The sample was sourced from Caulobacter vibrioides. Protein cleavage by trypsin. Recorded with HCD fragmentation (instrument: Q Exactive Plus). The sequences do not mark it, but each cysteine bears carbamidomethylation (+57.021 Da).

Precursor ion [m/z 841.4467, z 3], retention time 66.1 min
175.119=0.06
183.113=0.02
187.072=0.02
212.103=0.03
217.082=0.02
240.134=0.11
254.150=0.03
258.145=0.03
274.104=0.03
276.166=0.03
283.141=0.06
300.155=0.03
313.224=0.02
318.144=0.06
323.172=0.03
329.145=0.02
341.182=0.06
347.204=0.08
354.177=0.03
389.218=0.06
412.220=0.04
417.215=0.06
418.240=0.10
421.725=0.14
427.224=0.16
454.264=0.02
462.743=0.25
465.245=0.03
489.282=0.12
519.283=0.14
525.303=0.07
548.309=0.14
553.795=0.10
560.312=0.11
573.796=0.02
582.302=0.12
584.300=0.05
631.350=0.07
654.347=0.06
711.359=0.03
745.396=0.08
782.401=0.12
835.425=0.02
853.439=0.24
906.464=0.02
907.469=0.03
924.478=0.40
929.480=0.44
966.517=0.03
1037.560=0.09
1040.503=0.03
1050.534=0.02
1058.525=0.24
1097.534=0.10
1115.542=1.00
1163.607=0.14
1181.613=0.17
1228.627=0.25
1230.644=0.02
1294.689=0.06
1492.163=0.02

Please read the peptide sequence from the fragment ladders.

Precursor at m/z 841.4467 and 3+, hence neutral mass 2521.318 Da.

Series: y; read from: C-terminus; start: water plus a proton (19.018):
y1 175.119: +156.101 = R
y2 276.166: +101.047 = T
y3 347.204: +71.038 = A
y4 418.240: +71.036 = A
y5 489.282: +71.042 = A
y6 560.312: +71.030 = A
y7 631.350: +71.038 = A
y8 745.396: +114.046 = N
y10 929.480: +184.084 = perhaps P + S (order unknown)
y11 1058.525: +129.045 = E
y12 1115.542: +57.017 = G
y13 1228.627: +113.085 = L/I
MH+ minus the last y ion: 1293.70 = an unread stretch

The b series is read from the N-terminus and starts from a proton (1.007):
b 240.134: +239.127 = an unread stretch
b 341.182: +101.048 = T
b 412.220: +71.038 = A
b 525.303: +113.083 = L/I
b 654.347: +129.044 = E
b 782.401: +128.054 = Q
b 853.439: +71.038 = A
b 924.478: +71.039 = A
b 1037.560: +113.082 = L/I
b 1181.613: +144.053 = perhaps G + S (order unknown)
b 1294.689: +113.076 = L/I

These singly charged ions give only part of the sequence: [239.127]TALEQAAL[144.053]LLGE[184.084]NAAAAATR. Read L as L or I.

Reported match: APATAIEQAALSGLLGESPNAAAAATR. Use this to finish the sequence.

239.127 = APA (calculated 239.127)
144.053 = SG (calculated 144.053)
184.084 = SP (calculated 184.085)
Whole peptide: calculated 2521.314 Da, measured 2521.318.

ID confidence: 0.98
Fragment ions: 175.119 [y1], 276.166 [y2], 347.204 [y3], 418.240 [y4], 489.282 [y5], 560.312 [y6], 631.350 [y7], 745.396 [y8], 421.725 [y9++], 929.480 [y10], 465.245 [y10++], 1058.525 [y11], 1115.542 [y12], 1228.627 [y13], 240.134 [b3], 341.182 [b4], 412.220 [b5], 525.303 [b6], 654.347 [b7], 782.401 [b8], 853.439 [b9], 924.478 [b10], 1037.560 [b11], 1181.613 [b13], 1294.689 [b14], 1040.503 [y11-H2O], 1097.534 [y12-H2O], 323.172 [b4-H2O], 906.464 [b10-H2O], 1163.607 [b13-H2O], 187.072 [int GE], 212.103 [int PN], 217.082 [int ES], 258.145 [int LSG], 274.104 [int GES], 283.141 [int PNA], 300.155 [int LGE], 329.145 [int EQA], 354.177 [int PNAA], 454.264 [int PATAI]